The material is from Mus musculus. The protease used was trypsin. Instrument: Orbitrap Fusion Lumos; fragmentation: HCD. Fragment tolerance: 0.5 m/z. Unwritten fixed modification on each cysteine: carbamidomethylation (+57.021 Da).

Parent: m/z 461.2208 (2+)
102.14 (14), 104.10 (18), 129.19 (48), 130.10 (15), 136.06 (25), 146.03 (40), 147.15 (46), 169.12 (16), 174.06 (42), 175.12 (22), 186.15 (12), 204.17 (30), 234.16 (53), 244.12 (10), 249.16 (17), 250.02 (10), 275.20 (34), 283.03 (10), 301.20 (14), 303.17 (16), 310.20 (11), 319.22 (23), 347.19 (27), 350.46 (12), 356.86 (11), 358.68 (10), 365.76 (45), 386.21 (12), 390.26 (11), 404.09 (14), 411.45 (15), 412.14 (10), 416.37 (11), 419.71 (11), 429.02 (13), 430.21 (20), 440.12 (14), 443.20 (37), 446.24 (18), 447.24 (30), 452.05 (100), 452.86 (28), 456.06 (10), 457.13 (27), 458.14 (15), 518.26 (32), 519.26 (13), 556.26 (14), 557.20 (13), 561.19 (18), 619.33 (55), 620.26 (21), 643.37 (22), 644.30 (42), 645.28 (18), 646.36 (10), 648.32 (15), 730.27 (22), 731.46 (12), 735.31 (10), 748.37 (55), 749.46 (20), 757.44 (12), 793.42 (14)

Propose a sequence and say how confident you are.
(+42.01)-METAGDKK (99%)

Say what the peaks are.
  452.05 parent-H2O++
  748.37 y7
  619.33 y6
  129.19 y1-H2O
  147.15 y1
  174.06 b1
  146.03 a1
  275.20 y2
  518.26 y5
  447.24 y4
  457.13 b4-H2O
  620.26 y6 M+1
  749.46 y7 M+1
  430.21 y4-NH3
  104.10 Imm-M
  303.17 b2
  404.09 b3
  519.26 y5 M+1
  386.21 b3-H2O
  310.20 y6++
  390.26 y3

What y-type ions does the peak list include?
y1, y2, y3, y4, y5, y6 and y7.

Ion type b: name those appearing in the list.
b1, b2 and b3.